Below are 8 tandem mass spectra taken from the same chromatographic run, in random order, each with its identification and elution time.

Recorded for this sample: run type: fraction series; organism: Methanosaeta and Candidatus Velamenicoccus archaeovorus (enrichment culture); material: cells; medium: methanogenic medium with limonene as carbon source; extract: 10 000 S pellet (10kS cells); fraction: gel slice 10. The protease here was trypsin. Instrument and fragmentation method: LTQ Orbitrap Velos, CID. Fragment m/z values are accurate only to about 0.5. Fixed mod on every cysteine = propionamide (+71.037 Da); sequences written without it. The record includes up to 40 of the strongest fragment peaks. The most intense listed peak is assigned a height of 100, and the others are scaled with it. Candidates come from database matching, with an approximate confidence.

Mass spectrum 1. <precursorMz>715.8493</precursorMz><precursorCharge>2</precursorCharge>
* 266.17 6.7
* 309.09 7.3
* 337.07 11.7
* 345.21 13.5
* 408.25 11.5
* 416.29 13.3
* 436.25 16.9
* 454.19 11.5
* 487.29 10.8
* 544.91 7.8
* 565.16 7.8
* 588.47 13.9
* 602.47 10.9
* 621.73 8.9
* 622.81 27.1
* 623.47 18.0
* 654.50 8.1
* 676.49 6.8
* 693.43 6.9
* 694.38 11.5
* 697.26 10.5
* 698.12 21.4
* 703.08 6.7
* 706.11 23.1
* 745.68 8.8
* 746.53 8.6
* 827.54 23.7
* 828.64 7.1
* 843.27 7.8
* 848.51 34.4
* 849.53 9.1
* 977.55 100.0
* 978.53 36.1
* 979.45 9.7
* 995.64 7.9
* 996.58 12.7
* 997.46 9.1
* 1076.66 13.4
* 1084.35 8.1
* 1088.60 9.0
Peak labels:
345.21	y3
416.29	y4
487.29	y5
588.47	y6
848.51	y8
977.55	y9
1076.66	y10
622.81	y12^2+
454.19	b5
843.27	b8
266.17	b3-H2O
337.07	b4-H2O
436.25	b5-H2O
565.16	b6-H2O
694.38	b7-H2O
849.53	y8 13C
978.53	y9 13C
Best candidate: EGPAVEEMTAAAVR
Match probability: 99%
Eluted at 42.2 min

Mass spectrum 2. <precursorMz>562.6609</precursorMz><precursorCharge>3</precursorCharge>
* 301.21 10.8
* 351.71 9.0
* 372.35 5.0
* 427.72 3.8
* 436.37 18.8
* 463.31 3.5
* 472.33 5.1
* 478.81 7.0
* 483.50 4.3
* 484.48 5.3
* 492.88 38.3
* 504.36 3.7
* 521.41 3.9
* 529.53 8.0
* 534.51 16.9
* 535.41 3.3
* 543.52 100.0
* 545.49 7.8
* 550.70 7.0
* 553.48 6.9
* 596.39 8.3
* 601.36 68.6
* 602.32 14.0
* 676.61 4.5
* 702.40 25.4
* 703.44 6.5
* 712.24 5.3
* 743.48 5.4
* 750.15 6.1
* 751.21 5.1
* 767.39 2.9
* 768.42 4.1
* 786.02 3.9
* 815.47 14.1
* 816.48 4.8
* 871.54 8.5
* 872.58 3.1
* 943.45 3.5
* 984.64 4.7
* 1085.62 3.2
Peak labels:
504.36	y4
601.36	y5
301.21	y5^2+
702.40	y6
351.71	y6^2+
815.47	y7
943.45	y8
472.33	y8^2+
596.39	b5
743.48	b6
372.35	b6^2+
871.54	b7
436.37	b7^2+
984.64	b8
492.88	b8^2+
1085.62	b9
543.52	b9^2+
463.31	y8-H2O^2+
534.51	b9-H2O^2+
703.44	y6 13C
816.48	y7 13C
872.58	b7 13C
Best candidate: VRVQIFQITPESIR
Match probability: 99%
Eluted at 52.6 min

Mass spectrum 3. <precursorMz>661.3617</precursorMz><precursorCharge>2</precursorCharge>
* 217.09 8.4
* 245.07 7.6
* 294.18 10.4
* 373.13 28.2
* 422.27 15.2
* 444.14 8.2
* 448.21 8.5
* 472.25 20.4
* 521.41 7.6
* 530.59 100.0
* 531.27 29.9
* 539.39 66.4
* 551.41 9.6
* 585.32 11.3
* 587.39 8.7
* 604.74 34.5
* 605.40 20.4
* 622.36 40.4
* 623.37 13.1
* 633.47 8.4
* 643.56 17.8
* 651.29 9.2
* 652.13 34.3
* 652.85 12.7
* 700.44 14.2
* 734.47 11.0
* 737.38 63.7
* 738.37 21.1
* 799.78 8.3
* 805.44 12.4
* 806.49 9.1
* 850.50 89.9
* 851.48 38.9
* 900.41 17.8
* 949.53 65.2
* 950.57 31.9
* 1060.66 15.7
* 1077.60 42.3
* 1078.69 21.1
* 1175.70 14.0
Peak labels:
294.18	y2
422.27	y3
551.41	y4
622.36	y5
737.38	y6
850.50	y7
949.53	y8
1077.60	y9
539.39	y9^2+
604.74	y10^2+
245.07	b2
373.13	b3
472.25	b4
585.32	b5
700.44	b6
900.41	b8
1175.70	b10
1060.66	y9-NH3
217.09	a2
652.13	precursor-H2O^2+
623.37	y5 13C
738.37	y6 13C
851.48	y7 13C
950.57	y8 13C
1078.69	y9 13C
Best candidate: LMQVLDAEKFK
Match probability: 99%
Eluted at 43.9 min

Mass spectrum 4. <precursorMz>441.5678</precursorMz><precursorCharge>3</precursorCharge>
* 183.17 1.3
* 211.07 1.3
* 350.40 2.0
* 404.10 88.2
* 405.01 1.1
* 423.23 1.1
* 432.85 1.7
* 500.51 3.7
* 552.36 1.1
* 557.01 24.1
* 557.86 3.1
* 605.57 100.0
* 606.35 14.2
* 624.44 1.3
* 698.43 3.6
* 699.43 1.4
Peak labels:
350.40	y5^2+
500.51	y7^2+
557.01	y8^2+
605.57	y9^2+
404.10	y9^3+
624.44	b5
Best candidate: IPIYHFDVYR
Match probability: 99%
Eluted at 48.6 min

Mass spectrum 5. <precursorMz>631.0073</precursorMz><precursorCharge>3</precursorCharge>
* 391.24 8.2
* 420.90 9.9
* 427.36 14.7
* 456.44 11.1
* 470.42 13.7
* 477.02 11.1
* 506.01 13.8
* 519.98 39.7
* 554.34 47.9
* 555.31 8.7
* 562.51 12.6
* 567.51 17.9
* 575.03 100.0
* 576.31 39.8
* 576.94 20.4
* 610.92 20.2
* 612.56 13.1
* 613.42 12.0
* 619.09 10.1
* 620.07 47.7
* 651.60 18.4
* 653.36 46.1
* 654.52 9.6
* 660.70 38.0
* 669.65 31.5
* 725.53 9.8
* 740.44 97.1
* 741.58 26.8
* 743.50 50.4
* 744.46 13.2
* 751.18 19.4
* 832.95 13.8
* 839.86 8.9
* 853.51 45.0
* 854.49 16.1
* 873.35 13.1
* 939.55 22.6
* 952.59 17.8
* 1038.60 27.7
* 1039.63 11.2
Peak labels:
391.24	y3
554.34	y4
653.36	y5
740.44	y6
853.51	y7
427.36	y7^2+
952.59	y8
477.02	y8^2+
575.03	y10^2+
743.50	b7
420.90	b8^2+
939.55	b9
470.42	b9^2+
1038.60	b10
519.98	b10^2+
576.31	b11^2+
620.07	b12^2+
669.65	b13^2+
751.18	b14^2+
873.35	b16^2+
725.53	b7-H2O
567.51	b11-H2O^2+
610.92	b12-H2O^2+
660.70	b13-H2O^2+
555.31	y4 13C
654.52	y5 13C
741.58	y6 13C
744.46	b7 13C
854.49	y7 13C
1039.63	b10 13C
Best candidate: DKDGITLPVVISVYEDK
Match probability: 99%
Eluted at 66.0 min

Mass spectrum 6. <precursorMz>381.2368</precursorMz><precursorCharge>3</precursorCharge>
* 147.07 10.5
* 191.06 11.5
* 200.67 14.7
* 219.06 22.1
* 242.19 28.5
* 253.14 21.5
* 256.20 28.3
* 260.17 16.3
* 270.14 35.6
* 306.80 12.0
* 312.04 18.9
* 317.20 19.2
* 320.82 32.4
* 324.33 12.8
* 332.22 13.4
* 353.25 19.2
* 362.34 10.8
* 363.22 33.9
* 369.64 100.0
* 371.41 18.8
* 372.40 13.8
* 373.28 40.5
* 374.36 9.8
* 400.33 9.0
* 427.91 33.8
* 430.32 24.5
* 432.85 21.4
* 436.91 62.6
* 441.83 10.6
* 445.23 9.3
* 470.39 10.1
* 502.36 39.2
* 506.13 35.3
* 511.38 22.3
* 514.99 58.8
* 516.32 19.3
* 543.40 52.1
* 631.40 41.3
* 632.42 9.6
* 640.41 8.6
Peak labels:
147.07	y1
260.17	y2
373.28	y3
502.36	y4
631.40	y5
436.91	y7^2+
514.99	y8^2+
270.14	b2
511.38	b4
256.20	b4^2+
640.41	b5
320.82	b5^2+
441.83	b7^2+
253.14	b2-NH3
432.85	b7-H2O^2+
242.19	a2 or y2-H2O
374.36	y3 13C
632.42	y5 13C
Best candidate: IRLQEELLK
Match probability: 99%
Eluted at 37.6 min

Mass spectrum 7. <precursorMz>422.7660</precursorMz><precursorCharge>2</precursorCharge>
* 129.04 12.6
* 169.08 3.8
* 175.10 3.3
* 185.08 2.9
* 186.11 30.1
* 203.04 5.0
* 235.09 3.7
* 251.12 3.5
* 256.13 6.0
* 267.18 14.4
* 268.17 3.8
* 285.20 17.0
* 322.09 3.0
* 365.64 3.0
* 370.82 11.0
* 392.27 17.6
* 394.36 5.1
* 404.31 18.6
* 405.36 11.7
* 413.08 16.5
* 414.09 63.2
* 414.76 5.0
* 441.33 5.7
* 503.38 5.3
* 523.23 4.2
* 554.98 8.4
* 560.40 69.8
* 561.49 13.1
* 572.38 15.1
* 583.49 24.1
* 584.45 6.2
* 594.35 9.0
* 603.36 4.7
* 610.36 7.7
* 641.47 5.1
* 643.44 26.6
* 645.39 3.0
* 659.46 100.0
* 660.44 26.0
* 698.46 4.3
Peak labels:
404.31	y4
503.38	y5
560.40	y6
659.46	y7
394.36	y8^2+
186.11	b2
285.20	b3
441.33	b5
698.46	b8
169.08	b2-NH3
267.18	b3-H2O
414.09	precursor-H2O^2+
561.49	y6 13C
660.44	y7 13C
Best candidate: GKVGVSLGK
Match probability: 99%
Eluted at 14.0 min

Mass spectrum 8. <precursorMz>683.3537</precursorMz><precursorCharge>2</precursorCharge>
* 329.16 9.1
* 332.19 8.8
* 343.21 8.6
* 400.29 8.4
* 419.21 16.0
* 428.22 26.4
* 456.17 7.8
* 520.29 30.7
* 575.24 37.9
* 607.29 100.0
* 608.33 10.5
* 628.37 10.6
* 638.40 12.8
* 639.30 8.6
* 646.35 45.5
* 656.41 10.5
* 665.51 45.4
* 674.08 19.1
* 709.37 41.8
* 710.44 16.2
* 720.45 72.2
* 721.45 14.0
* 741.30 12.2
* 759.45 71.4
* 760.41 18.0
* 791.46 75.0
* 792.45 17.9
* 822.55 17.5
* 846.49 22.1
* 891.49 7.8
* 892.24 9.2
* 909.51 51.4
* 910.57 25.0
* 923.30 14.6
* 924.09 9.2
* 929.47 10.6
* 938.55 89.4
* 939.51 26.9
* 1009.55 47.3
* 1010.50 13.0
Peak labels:
332.19	y4
419.21	y5
520.29	y6
607.29	y7
720.45	y8
791.46	y9
938.55	y10
1009.55	y11
428.22	b5
575.24	b6
646.35	b7
759.45	b8
846.49	b9
628.37	b7-H2O
929.47	b10-H2O
329.16	a4
400.29	a5
608.33	y7 13C
721.45	y8 13C
760.41	b8 13C
792.45	y9 13C
939.51	y10 13C
1010.50	y11 13C
Best candidate: AGDIAFAISTSGGAK
Match probability: 99%
Eluted at 43.8 min